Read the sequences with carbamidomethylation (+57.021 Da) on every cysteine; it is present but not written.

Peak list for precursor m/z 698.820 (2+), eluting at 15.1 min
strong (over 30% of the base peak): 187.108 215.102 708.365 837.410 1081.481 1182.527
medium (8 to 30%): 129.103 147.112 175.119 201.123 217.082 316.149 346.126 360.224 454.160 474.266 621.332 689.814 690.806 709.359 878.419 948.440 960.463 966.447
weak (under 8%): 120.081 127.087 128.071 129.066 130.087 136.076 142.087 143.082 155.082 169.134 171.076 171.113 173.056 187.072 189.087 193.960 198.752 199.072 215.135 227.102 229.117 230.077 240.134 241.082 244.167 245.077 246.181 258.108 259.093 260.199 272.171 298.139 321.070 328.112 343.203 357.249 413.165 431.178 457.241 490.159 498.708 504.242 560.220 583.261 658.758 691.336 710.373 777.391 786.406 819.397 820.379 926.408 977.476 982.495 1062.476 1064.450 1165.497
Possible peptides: {"DVTDQ(+0.98)ESFNNVK": "99%"}
Mods: deamidation on Q5
Theoretical neutral mass: 1395.6154 Da
Intensity explained: 71%
Backbone bonds with an ion: 10 of 11
Organism: Homo sapiens
Order not shown by the fragments: D1-V2
Labelled peaks: 147.112 = y(1) | 246.181 = y(2) | 360.224 = y(3) | 474.266 = y(4) | 621.332 = y(5) | 708.365 = y(6) | 837.410 = y(7) | 966.447 = y(8) | 1081.481 = y(9) | 1182.527 = y(10) | 215.102 = b(2) | 316.149 = b(3) | 431.178 = b(4) | 560.220 = b(5) | 129.103 = y(1)-H2O | 130.087 = y(1)-NH3 | 457.241 = y(4)-NH3 | 691.336 = y(6)-NH3 | 819.397 = y(7)-H2O | 820.379 = y(7)-NH3 | 948.440 = y(8)-H2O | 1064.450 = y(9)-NH3 | 1165.497 = y(10)-NH3 | 298.139 = b(3)-H2O | 413.165 = b(4)-H2O | 187.108 = a(2) | 689.814 = precursor-H2O²⁺ | 189.087 = int. TD-CO | 199.072 = int. TD-H2O | 201.123 = int. VT | 217.082 = int. TD | 241.082 = int. Q(+0.98)E-H2O | 245.077 = int. DQ(+0.98) | 259.093 = int. Q(+0.98)E | 328.112 = int. TDQ(+0.98)-H2O | 346.126 = int. TDQ(+0.98) | 120.081 = immonium F

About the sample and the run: Source organism: Homo sapiens. Sample details: run type: fraction series; strain: HEK293; material: cells; fraction: 03. Fragmentation by HCD.